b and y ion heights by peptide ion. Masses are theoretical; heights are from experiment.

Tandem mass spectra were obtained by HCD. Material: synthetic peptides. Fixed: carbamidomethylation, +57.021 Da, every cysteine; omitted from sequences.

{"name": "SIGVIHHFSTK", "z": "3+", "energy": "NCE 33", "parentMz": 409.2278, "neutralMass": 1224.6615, "masses": [147.113,201.123,248.160,258.145,310.164,335.193,378.693,435.235,482.261,484.769,513.280,619.320,756.379,869.463], "heights": [349,254,72,52,23,120,331,342,155,50,1000,272,250,101], "ion": ["y1+","b2+","y2+","b3+","y5++","y3+","y6++","y7++","y4+","y8++","y9++","y5+","y6+","y7+"]}

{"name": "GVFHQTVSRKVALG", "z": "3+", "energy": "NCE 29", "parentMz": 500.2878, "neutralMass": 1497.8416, "masses": [157.097,189.123,335.669,441.224,465.790,529.819,570.817,598.349,620.352,655.870,670.331,671.883,730.457,930.573,1058.632], "heights": [269,529,43,54,112,409,149,927,213,308,129,1000,56,89,99], "ion": ["b2+","y2+","b6++","b4+","y9++","y10++","b10++","y11++","b11++","b12++","b6+","y12++","y7+","y9+","y10+"]}

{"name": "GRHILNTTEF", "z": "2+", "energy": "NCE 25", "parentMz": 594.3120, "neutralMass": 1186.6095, "masses": [166.086,214.130,289.182,295.129,346.204,351.189,396.177,396.727,447.251,464.273,497.224,511.773,577.357,611.267,691.400,724.351,792.448,893.495,974.494,1022.538], "heights": [253,48,8,136,98,59,87,245,226,262,63,1000,436,78,290,49,224,456,26,263], "ion": ["y1+","b2+","b5++","y2+","b6++","b3+","y3+","b7++","b8++","b4+","y4+","b9++","b5+","y5+","b6+","y6+","b7+","b8+","y8+","b9+"]}

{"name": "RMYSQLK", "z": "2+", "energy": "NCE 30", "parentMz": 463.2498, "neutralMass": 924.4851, "masses": [147.113,260.197,288.149,451.212,538.244,666.303,769.391,779.387], "heights": [818,229,56,148,258,1000,56,488], "ion": ["y1+","y2+","b2+","b3+","b4+","b5+","y6+","b6+"]}

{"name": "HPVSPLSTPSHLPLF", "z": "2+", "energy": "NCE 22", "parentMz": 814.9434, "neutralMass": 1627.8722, "masses": [235.119,279.170,334.187,376.223,421.219,489.307,502.264,570.793,604.837,626.366,627.336,631.356,648.353,675.862,718.388,732.404,746.414,810.451,819.436,911.499,998.531,1003.521,1140.580,1208.667,1253.664,1295.699,1394.768,1491.821], "heights": [398,27,45,1000,58,92,8,253,15,21,766,21,26,74,39,371,421,88,66,18,18,34,99,78,758,66,224,34], "ion": ["b2+","y2+","b3+","y3+","b4+","y4+","b10++","b11++","y11++","y5+","b12++","b6+","y12++","b13++","b7+","b14++","y14++","y7+","b8+","y8+","y9+","b10+","b11+","y11+","b12+","y12+","y13+","y14+"]}

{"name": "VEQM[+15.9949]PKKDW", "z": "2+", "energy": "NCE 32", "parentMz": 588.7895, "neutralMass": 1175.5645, "masses": [205.097,229.118,320.124,357.177,410.705,448.219,474.734,486.745,504.212,539.255,576.314,673.367,820.402,857.455,948.461,972.482,1077.503], "heights": [282,604,303,475,34,322,335,295,183,418,99,1000,283,152,203,217,152], "ion": ["y1+","b2+","y2+","b3+","y6++","y3+","y7++","b8++","b4+","y8++","y4+","y5+","y6+","b7+","y7+","b8+","y8+"]}

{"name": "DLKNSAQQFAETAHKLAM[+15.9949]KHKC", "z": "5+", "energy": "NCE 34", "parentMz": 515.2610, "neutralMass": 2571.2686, "masses": [179.048,222.605,229.118,279.648,286.652,307.143,315.166,357.213,360.170,379.196,390.207,395.689,413.886,443.225,444.202,447.569,452.231,471.256,490.583,514.262,516.278,557.281,558.288,563.285,572.297,584.808,594.976,605.971,620.326,629.325,670.850,719.333,735.371,757.384,770.890,790.370,835.418,844.424,903.454,1031.549], "heights": [1000,35,275,91,12,380,107,62,34,129,54,35,33,59,230,107,44,149,121,410,127,35,453,305,66,229,30,21,175,275,348,41,335,80,325,66,19,94,59,36], "ion": ["y1+","y3++","b2+","b5++","y4++","y2+","b6++","b3+","y5++","b7++","y9+++","y6++","y10+++","b8++","y3+","y11+++","y7++","b4+","y12+++","y13+++","y8++","b15+++","b5+","y14+++","y4+","y9++","b16+++","y15+++","y10++","b6+","y11++","y5+","y12++","b7+","y13++","y6+","b15++","y14++","y7+","y8+"]}

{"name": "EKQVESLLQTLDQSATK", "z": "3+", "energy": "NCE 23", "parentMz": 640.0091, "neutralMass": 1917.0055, "masses": [147.113,248.160,258.145,319.198,381.703,386.203,406.230,407.719,432.227,464.261,485.272,496.256,528.290,534.288,552.798,578.814,614.314,635.356,649.315,652.856,692.870,701.346,717.378,756.899,762.399,800.415,814.430,863.447,886.457,927.515,991.505,1055.573,1104.589,1156.621], "heights": [68,99,37,45,63,39,111,119,158,202,92,260,197,128,127,259,113,58,1000,37,23,75,31,15,618,19,478,984,28,271,466,124,51,67], "ion": ["y1+","y2+","b2+","y3+","y7++","b3+","y4+","b7++","y8++","b8++","b4+","y9++","b9++","y5+","y10++","b10++","b5+","b11++","y6+","y12++","b12++","b6+","y13++","b13++","y7+","b14++","b7+","y8+","b16++","b8+","y9+","b9+","y10+","b10+"]}

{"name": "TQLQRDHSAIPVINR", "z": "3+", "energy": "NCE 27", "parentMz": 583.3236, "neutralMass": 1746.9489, "masses": [175.119,230.114,289.162,299.687,343.198,356.229,371.696,402.246,440.225,483.741,501.314,503.793,519.260,561.307,575.802,598.367,624.328,627.357,639.357,673.862,703.387,711.451,730.404,742.384,759.929,782.488,787.426,823.958,869.520,879.443,966.475,1006.579,1037.512,1150.596], "heights": [23,110,6,236,14,14,3,46,125,245,37,18,598,4,446,1000,9,5,20,9,63,70,4,28,195,66,4,8,54,18,2,3,17,43], "ion": ["y1+","b2+","y2+","y5++","b3+","y6++","b6++","y3+","b7++","b8++","y4+","y9++","b9++","y10++","b10++","y5+","b11++","b5+","y11++","b12++","y12++","y6+","b13++","b6+","y13++","y7+","b14++","y14++","y8+","b7+","b8+","y9+","b9+","b10+"]}

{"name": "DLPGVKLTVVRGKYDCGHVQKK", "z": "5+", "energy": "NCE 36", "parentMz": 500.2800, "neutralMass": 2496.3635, "masses": [147.113,229.118,275.208,320.200,348.711,403.266,428.727,482.261,502.335,558.635,592.318,620.333,630.012,672.711,696.415,705.733,724.741,856.446,887.973], "heights": [1000,454,186,58,29,76,213,49,138,124,390,121,246,236,74,55,142,51,137], "ion": ["y1+","b2+","y2+","y5++","y6++","y3+","y7++","b5+","y4+","y14+++","y15+++","b17+++","y16+++","y17+++","y6+","y18+++","y19+++","y7+","y15++"]}

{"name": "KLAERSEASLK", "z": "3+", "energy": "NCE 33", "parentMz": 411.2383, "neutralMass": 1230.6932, "masses": [147.113,242.186,260.197,347.229,395.725,418.266,443.243,486.759,495.764,543.301,552.306,972.511], "heights": [1000,87,147,64,45,75,130,138,539,43,636,91], "ion": ["y1+","b2+","y2+","y3+","y7++","y4+","b8++","b9++","y9++","b10++","y10++","b9+"]}